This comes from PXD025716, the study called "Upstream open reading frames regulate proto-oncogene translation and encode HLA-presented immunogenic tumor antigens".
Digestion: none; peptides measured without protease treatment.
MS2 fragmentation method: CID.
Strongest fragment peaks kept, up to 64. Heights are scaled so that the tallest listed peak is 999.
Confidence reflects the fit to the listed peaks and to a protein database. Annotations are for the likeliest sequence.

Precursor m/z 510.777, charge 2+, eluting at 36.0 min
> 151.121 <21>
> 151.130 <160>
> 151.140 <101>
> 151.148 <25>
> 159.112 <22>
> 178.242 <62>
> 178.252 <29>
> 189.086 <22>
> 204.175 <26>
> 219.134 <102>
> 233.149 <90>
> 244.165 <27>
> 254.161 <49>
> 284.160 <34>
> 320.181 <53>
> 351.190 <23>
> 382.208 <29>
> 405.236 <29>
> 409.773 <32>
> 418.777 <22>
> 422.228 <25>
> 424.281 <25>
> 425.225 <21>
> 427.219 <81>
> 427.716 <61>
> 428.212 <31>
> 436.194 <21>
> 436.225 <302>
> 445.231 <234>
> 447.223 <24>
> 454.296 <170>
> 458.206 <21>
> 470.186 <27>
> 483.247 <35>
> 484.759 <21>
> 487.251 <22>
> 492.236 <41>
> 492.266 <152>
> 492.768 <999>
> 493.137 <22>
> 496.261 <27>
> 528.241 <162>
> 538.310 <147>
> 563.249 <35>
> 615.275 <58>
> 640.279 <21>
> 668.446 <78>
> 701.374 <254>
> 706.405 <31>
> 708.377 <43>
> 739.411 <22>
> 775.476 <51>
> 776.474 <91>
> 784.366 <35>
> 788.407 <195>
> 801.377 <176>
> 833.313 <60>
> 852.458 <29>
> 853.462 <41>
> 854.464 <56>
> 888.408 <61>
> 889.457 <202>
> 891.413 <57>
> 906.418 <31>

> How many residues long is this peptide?
Peptide length = 9 residues.

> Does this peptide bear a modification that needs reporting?
Modifications to report: none.

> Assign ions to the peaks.
- 233.149: y2
- 320.181: y3
- 483.247: y4
- 254.161: b2
- 425.225: b4
- 538.310: b5
- 701.374: b6
- 351.190: b6++
- 788.407: b7
- 889.457: b8
- 445.231: b8++
- 436.225: b8-H2O++
- 382.208: int. PGNI

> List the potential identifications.
RPGNIYSTL (99%)

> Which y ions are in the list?
y2, y3 and y4.

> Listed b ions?
b2, b4, b5, b6, b7 and b8.

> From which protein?
Raftlin (RFTN1, Q14699), residues 15 to 23.